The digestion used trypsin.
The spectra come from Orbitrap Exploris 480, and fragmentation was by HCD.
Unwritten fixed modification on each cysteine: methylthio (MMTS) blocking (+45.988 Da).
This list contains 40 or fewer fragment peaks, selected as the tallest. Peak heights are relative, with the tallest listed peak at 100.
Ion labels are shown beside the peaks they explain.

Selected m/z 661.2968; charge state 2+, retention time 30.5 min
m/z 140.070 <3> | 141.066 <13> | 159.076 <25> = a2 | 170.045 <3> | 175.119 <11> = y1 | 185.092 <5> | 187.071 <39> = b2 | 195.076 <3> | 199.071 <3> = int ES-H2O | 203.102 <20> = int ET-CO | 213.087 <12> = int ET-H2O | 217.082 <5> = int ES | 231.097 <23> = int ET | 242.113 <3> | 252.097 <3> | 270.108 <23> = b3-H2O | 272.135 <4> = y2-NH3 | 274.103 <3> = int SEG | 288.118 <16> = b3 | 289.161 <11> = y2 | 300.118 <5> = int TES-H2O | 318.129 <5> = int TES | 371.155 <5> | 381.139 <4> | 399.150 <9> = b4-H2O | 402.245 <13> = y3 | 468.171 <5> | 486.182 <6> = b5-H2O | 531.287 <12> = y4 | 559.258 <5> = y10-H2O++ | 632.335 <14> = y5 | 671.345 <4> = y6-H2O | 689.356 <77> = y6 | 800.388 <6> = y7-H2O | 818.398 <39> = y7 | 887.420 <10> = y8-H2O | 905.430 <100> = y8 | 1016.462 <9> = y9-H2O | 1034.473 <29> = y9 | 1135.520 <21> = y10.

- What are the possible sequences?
  1. GETESEGTELNR 0.99

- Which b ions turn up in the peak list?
  b2 and b3.

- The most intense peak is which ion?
  The peak at m/z 905.430 belongs to y8, i.e. the last 8 residues (SEGTELNR), charge 1+.

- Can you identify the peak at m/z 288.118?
  m/z 288.118 is assigned as b3, that is, the first 3 residues (GET), charge 1+.

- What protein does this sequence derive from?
  Uncharacterized protein (Mp_6g02820, A0AAF6BMW8), residues 150 to 161 (not unique: other genes encoding it, 1).